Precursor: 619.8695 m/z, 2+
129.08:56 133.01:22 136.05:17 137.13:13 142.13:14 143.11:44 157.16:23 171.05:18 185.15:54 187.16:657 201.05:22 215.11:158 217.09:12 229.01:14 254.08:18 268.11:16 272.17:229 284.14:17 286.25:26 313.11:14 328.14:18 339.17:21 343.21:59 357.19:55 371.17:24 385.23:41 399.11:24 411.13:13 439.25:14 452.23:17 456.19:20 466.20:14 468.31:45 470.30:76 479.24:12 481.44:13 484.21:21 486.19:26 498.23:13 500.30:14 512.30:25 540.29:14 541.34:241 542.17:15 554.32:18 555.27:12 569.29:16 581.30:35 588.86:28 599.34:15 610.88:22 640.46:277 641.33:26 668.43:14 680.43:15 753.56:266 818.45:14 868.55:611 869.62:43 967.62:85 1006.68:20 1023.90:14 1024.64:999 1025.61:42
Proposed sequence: TLGVDLVALATR[Label:13C(6)15N(4)]
Posterior probability: 99%
Modified residues: a heavy SILAC label on R12
Calculated mass: 1237.7270 Da
Explained intensity: 85%
Source protein: Multifunctional protein CAD (CAD, P27708)
Organism: Homo sapiens
Measured neutral mass: 1237.724 Da
Order taken from the database: T1-L2
Annotation: 185.15: y1, 286.25: y2, 357.19: y3, 470.30: y4, 541.34: y5, 640.46: y6, 753.56: y7, 868.55: y8, 967.62: y9, 1024.64: y10, 215.11: b2, 272.17: b3, 371.17: b4, 486.19: b5, 339.17: y3-H2O, 1006.68: y10-H2O, 468.31: b5-H2O, 581.30: b6-H2O, 187.16: a2, 343.21: a4, 610.88: p-H2O++, 542.17: y5 M+1, 641.33: y6 M+1, 869.62: y8 M+1, 1025.61: y10 M+1

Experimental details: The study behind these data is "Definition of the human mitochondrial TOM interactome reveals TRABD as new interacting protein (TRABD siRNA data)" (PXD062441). Biological source: Homo sapiens. The sample: strain: HEK293 Flp-In T-REx; material: whole cell lysate; medium: SILAC DMEM high glucose with 10% dialyzed FBS; time: 72 h after siRNA transfection; silac mix: TRABD siRNA versus non-targeting siRNA. Protease used: trypsin. Acquired on Orbitrap Ascend with HCD. Fragment tolerance: 0.5 m/z.